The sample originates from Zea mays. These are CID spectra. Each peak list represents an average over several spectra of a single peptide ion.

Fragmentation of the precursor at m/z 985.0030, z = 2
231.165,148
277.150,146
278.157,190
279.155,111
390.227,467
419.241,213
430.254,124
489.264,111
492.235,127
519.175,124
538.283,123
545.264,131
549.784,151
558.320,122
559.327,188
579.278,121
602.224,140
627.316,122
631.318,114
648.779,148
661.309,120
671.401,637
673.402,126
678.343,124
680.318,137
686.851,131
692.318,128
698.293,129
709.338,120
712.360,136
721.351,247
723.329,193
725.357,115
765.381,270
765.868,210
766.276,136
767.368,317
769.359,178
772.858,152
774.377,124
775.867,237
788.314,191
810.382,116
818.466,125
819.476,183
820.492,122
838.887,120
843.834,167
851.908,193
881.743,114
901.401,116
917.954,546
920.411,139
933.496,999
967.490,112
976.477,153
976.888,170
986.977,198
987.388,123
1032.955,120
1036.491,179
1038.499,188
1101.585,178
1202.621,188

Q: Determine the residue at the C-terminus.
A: Residue: valine (V).

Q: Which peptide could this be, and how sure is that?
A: YLLPALFDPATSTC[Carbamidomethyl]STLV
Estimated confidence: almost certain, 99%

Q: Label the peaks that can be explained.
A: 231.165 = y2 | 277.150 = b2 | 390.227 = b3 | 419.241 = y4 | 558.320 = b5 | 579.278 = y5 | 671.401 = b6 | 680.318 = y6 | 767.368 = y7 | 818.466 = b7 | 933.496 = b8 | 976.477 = precursor-NH3++ | 1036.491 = y10 | 1101.585 = b10 | 1202.621 = b11